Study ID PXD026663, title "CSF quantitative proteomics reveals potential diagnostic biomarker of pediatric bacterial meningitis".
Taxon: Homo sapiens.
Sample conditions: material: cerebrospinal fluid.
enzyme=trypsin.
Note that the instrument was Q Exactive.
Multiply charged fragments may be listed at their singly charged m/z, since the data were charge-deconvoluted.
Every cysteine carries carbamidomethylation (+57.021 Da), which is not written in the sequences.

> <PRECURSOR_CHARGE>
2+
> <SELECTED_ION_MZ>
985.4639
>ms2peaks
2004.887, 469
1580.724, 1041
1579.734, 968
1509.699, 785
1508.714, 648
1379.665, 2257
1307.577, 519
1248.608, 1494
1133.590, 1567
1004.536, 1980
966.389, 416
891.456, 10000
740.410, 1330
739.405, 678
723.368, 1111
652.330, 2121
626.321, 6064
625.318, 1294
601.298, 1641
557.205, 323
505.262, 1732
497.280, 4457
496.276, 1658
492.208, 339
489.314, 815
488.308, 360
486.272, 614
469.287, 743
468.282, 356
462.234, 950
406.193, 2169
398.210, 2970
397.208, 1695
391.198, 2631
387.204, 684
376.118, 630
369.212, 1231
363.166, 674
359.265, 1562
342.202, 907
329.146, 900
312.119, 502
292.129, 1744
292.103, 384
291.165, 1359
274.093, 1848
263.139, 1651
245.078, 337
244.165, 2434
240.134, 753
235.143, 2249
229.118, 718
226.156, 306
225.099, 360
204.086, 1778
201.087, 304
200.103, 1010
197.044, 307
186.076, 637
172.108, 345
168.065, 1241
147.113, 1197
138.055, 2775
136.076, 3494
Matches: {"VYQAEMDELPAAFVDGSK": "99%"}
Formula: C87H132N20O30S
Theoretical neutral mass: 1968.9139 Da
Mass error: -0.3 ppm
Bond coverage: 14 of 17
From protein: Repulsive guidance molecule A (RGMA, Q96B86)
Peak assignments:
891.456  y9
136.076  Y immonium
391.198  b3
1379.665  y13
235.143  a2
406.193  y4
652.330  y6
1004.536  y10
292.129  int YQ
505.262  y5
263.139  b2
601.298  int PAAFVD
1133.590  y11
1248.608  y12
291.165  y3
147.113  y1
723.368  y7
200.103  int QA
1579.734  y15
462.234  b4
329.146  int QAE
240.134  int PAA
387.204  int PAAF
363.166  int YQA
376.118  int EMD
486.272  int PAAFV
966.389  b8
172.108  int QA-28
492.208  int YQAE
245.078  int DE
201.087  int AE